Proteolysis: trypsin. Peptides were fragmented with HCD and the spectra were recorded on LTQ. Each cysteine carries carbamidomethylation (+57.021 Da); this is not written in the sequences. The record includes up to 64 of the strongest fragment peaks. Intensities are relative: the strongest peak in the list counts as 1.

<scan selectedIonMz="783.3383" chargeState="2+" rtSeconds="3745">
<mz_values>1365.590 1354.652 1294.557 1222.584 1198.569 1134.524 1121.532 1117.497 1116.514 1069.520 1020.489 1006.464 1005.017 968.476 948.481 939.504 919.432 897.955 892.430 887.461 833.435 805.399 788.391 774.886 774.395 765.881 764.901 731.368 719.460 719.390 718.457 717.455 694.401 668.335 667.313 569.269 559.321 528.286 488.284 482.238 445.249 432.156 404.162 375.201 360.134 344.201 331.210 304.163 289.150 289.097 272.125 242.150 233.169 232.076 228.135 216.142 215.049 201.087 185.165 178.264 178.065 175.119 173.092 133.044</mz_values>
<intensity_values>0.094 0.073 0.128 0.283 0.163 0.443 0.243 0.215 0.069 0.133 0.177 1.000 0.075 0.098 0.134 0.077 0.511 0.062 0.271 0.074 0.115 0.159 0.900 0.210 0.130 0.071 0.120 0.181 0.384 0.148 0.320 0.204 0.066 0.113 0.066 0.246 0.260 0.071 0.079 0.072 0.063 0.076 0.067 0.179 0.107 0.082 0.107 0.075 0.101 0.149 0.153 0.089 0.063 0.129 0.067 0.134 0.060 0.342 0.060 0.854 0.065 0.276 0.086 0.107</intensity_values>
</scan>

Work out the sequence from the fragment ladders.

The precursor, m/z 783.3383 with charge state 2+, has neutral mass 1564.662 Da.

Starting from water plus a proton (19.018), the y series reads from the C-terminus:
y1 175.119: +156.101 = R
y2 304.163: +129.044 = E
y3 375.201: +71.038 = A
y4 488.284: +113.083 = L/I
y5 559.321: +71.037 = A
y7 731.368: +172.047 = maybe D + G; order not shown
y8 788.391: +57.023 = G
y9 919.432: +131.041 = M
y10 1006.464: +87.032 = S
y11 1134.524: +128.060 = Q
y12 1294.557: +160.033 = C(+57.02)
y13 1365.590: +71.033 = A
Remaining mass between the last y ion and MH+: 200.08 = maybe A + E; order not shown

For the b series, read from the N-terminus and start from a proton (1.007):
b2 201.087: +200.080 = maybe A + E; order not shown
b3 272.125: +71.038 = A
b4 432.156: +160.031 = C(+57.02)

From these steps alone: [200.080]ACQSMG[172.047]ALAER. I and L are not distinguished.

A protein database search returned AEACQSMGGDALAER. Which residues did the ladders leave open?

AE accounts for the 200.080 gap (calc. 200.080).
GD accounts for the 172.047 gap (calc. 172.048).
Its calculated mass is 1564.661 Da, and the precursor gives 1564.662.

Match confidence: 99%
Peak labels:
133.044,immonium C(cam)
173.092,a2
175.119,y1
201.087,b2
232.076,internal AC
272.125,b3
289.097,internal CQ
304.163,y2
360.134,internal ACQ
375.201,y3
404.162,a4
432.156,b4
488.284,y4
559.321,y5
731.368,y7
788.391,y8
919.432,y9
1006.464,y10
1116.514,y11-H2O
1117.497,y11-NH3
1134.524,y11
1294.557,y12
1365.590,y13
Likely also present: IVGVETGGCPHTAIR [z=2] - y6 694.401, y9 968.476, y10 1069.520, y11 1198.569, y13 1354.652